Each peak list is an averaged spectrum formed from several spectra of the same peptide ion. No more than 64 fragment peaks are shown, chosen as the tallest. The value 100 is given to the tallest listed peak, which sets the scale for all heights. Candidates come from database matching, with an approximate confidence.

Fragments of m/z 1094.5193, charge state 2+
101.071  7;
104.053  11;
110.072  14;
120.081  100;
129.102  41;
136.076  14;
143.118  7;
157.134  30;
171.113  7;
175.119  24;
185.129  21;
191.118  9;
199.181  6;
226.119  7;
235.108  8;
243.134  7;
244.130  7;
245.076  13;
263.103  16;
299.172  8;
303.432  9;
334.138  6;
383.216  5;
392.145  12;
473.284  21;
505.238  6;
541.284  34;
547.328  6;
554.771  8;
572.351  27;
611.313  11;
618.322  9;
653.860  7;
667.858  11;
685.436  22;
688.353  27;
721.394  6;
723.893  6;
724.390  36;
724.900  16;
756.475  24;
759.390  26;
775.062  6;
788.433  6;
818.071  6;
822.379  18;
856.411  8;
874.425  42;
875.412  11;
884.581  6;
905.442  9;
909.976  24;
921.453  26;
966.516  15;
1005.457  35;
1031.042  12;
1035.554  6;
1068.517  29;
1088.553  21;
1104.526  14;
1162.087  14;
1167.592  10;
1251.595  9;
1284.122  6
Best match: KYAALC[Carbamidomethyl]DVFVM[Oxidation]DAFGTAHR [secure]
Modifications: carbamidomethylation on C6 and oxidation on M11
Protein match: Phosphoglycerate kinase (pgk, P0A799)
Protein positions: 128-146
Organism: Escherichia coli
Residues the ladder does not order: K1-L5, C6-D7, G15-T16, A17-H18
Marked peaks:
| m/z | ion |
|---|---|
| 104.053 | imm M |
| 110.072 | imm H |
| 120.081 | imm F |
| 136.076 | imm Y |
| 175.119 | y1 |
| 334.138 | internal-DAF |
| 383.216 | y3 |
| 541.284 | y5 |
| 547.328 | b5 |
| 688.353 | y6 |
| 759.390 | y7 |
| 822.379 | b7 |
| 856.411 | y8-H2O |
| 874.425 | y8 |
| 921.453 | b8 |
| 1068.517 | b9 |
| 1167.592 | b10 |

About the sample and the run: The sample derives from Escherichia coli. Which fragmentation method? HCD.